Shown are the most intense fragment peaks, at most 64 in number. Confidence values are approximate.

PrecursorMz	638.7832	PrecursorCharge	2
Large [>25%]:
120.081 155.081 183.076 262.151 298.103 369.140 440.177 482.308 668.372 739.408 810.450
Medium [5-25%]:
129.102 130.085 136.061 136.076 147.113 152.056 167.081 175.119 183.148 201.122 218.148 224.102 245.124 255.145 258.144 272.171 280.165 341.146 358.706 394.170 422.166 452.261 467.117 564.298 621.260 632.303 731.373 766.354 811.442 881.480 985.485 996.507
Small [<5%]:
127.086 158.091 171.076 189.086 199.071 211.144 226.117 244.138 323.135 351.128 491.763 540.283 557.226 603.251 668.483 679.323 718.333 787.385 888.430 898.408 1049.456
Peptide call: [Acetyl]-S[Phospho]ADAAAGEPLPR - secure
Modified residues: acetylation on the N-terminus and phosphorylation on S1
Molecular formula: C50H82N15O22P
Error: +1.7 ppm
Explained intensity: 58%
Measured neutral mass: 1275.552 Da
Peak labels: 175.12: y1+, 272.17: y2+, 482.31: y4+, 668.37: y6+, 739.41: y7+, 810.45: y8+, 881.48: y9+, 996.51: y10+, 467.12: b4+, 158.09: y1-NH3+, 255.15: y2-NH3+, 183.08: b2-H3PO4+, 298.10: b3-H3PO4+, 369.14: b4-H3PO4+, 440.18: b5-H3PO4+, 183.15: internal PL-CO, 211.14: internal PL

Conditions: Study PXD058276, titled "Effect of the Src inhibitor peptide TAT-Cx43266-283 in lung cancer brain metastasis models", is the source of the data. Organism(s): Mus musculus. Experimental condition: extract: phosphopeptides (titanium dioxide enrichment). The digesting enzyme was trypsin. Data were collected on Q Exactive.